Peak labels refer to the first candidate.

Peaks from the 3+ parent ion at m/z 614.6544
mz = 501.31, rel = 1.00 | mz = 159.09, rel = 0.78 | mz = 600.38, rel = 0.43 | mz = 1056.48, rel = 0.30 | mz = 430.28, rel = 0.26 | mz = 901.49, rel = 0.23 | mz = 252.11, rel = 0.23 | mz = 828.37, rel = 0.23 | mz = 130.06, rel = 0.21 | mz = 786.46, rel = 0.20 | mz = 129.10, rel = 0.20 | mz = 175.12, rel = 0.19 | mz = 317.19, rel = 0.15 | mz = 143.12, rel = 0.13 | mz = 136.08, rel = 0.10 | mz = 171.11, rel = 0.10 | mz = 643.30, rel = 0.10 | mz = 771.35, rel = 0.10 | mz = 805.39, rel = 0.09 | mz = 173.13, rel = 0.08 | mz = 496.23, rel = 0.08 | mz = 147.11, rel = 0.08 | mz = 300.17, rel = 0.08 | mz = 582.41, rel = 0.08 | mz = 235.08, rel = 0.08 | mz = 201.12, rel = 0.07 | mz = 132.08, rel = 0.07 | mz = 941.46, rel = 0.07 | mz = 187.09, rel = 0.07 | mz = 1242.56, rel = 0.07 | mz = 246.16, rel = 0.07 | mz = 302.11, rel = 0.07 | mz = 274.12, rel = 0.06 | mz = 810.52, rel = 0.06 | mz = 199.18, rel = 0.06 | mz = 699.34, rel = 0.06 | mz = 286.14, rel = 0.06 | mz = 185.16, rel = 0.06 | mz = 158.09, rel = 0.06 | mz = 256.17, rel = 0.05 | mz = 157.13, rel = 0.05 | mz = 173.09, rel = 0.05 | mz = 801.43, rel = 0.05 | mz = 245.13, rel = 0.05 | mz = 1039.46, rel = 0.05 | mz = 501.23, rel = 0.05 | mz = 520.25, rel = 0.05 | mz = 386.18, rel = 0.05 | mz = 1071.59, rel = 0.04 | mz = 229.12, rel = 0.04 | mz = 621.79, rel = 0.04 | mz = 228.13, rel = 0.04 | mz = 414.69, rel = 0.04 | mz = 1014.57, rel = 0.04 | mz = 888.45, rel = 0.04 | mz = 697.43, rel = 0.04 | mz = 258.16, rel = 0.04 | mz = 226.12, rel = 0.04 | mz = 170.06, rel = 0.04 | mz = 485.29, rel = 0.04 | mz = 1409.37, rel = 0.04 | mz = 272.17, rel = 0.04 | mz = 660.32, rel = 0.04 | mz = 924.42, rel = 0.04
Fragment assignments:
143.12 → internal GL-CO
158.09 → y1-NH3
159.09 → immonium W
171.11 → internal GL
175.12 → y1
201.12 → internal LD-CO
229.12 → internal LD
235.08 → b2-NH3
245.13 → internal PF
246.16 → y2
252.11 → b2
256.17 → internal ALA
274.12 → internal DW-CO
286.14 → internal GLD
300.17 → y3-NH3
302.11 → internal DW
317.19 → y3
386.18 → b6++
414.69 → b7++
430.28 → y4
496.23 → b4
501.31 → y5
520.25 → internal PFFQ
600.38 → y6
621.79 → b10++
643.30 → b5
771.35 → b6
786.46 → y7
828.37 → b7
901.49 → y8
941.46 → b8
1014.57 → y9
1039.46 → b9-NH3
1056.48 → b9
1071.59 → y10
1242.56 → b10
ID: NHPFFQGLDWVALAAR
Estimated confidence: firm
PTMs: none; Theoretical neutral mass: 1840.9373 Da; Mass error: +2.2 ppm; Backbone bonds with an ion: 13 of 15; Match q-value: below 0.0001; Protein match: Ribosomal protein S6 kinase alpha-4 (RPS6KA4, O75676); Location: 297-312; Protein's organism: Homo sapiens; Neutral mass: 1840.941 Da; Stretches of unproven order: N1-H2, P3-F4

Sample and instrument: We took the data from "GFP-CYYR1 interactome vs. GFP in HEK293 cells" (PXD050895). Sample species: Homo sapiens. GFP-Trap pull-down from transfected HEK293 lysates, on-bead trypsin/LysC digestion, C18 StageTip desalting; nanoLC (50 cm C18, 91 min gradient) on Q Exactive HF-X, data-dependent top-20 HCD, label-free quantification. Experimental condition: strain: HEK293; material: cell lysate; extract: GFP-Trap affinity pull-down. Digestion enzyme: trypsin. Acquisition: HCD on Q Exactive HF-X.